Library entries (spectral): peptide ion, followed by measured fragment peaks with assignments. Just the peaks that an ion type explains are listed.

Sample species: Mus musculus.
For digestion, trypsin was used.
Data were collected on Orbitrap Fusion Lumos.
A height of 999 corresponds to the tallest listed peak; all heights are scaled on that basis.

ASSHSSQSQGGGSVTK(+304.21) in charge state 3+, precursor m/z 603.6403
[110.07, 55](imm. H) [115.05, 20](int(GG)) [198.09, 24](int(SQ-18)) [216.10, 45](int(SQ))
[225.10, 47](int(SH)) [276.69, 29](y2^2) [294.12, 19](int(SSH-18)) [305.21, 50](tag ion)
[312.13, 28](int(SSH)) [355.17, 46](a4) [365.16, 20](b4-18) [377.66, 30](b8-18^2)
[383.17, 73](b4) [399.16, 21](int(SSHS)) [451.32, 432](y1) [452.19, 24](b5-18)
[470.20, 112](b5) [527.22, 29](b12-18^2) [534.36, 32](y2-18) [539.22, 60](b6-18)
[552.37, 999](y2) [557.23, 48](b6) [651.43, 145](y3) [667.28, 76](b7-18)
[685.29, 120](b7) [738.47, 47](y4) [754.31, 91](b8-18) [772.32, 93](b8)
[795.49, 30](y5) [852.51, 20](y6) [882.37, 63](b9-18) [900.38, 85](b9)
[909.53, 51](y7) [957.40, 61](b10) [1014.42, 21](b11) [1071.44, 37](b12)
[1140.46, 130](b13-18) [1158.47, 40](b13)
Probability correct: 99%

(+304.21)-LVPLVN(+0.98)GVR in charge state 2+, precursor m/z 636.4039
[158.09, 57](y1-17) [175.12, 204](y1) [272.12, 24](int(VN(+0.98)G)) [305.21, 500](tag ion)
[310.21, 35](int(VPL)) [314.18, 41](y3-17) [331.21, 999](y3) [390.30, 134](a1)
[418.30, 423](b1) [425.24, 30](int(PLVN(+0.98))) [428.22, 52](y4-18) [429.21, 82](y4-17)
[446.24, 393](y4) [489.37, 61](a2) [517.37, 385](b2) [699.51, 30](a4)
[727.50, 93](b4) [738.41, 52](y7-17) [755.44, 160](y7) [826.57, 32](b5)
[854.51, 55](y8) [941.60, 51](b6)
Probability correct: 99%

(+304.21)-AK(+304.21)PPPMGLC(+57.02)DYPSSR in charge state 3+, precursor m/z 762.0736
[136.08, 118](imm. Y) [158.09, 90](y1-17) [175.12, 337](y1) [185.09, 43](int(PS))
[245.12, 67](y2-17) [262.15, 458](y2) [305.21, 484](tag ion) [348.26, 100](a1)
[376.25, 259](b1) [423.20, 44](int(PPPM)) [429.21, 100](y4-17) [446.24, 167](y4)
[453.31, 66](b3^2) [591.29, 42](y5-18) [592.27, 63](y5-17) [609.30, 999](y5)
[644.39, 53](b7^2) [674.26, 44](int(PMGLC(+57.02)D)) [724.33, 43](y6) [808.55, 403](b2)
[838.46, 63](b10^2) [884.35, 56](y7) [1054.46, 126](y9) [1185.50, 72](y10)
[1282.55, 295](y11) [1379.60, 384](y12) [1459.64, 63](y13-17) [1476.66, 717](y13)
Probability correct: 99%

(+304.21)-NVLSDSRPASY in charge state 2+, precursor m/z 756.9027
[112.09, 26](imm. R-17) [136.08, 48](imm. Y) [182.08, 35](y1) [256.13, 69](int(PAS))
[269.11, 61](y2) [305.21, 121](tag ion) [391.26, 27](a1) [419.19, 36](y4-18)
[419.26, 171](b1) [437.20, 153](y4) [490.33, 74](a2) [518.32, 147](b2)
[538.80, 45](b7^2) [576.28, 36](y5-17) [593.30, 27](y5) [603.41, 22](a3)
[631.41, 88](b3) [662.32, 35](y6-18) [680.33, 999](y6) [718.44, 32](b4)
[795.36, 23](y7) [833.47, 129](b5) [882.39, 29](y8) [995.48, 57](y9)
[1059.57, 45](b7-17) [1094.55, 36](y10)
Probability correct: 99%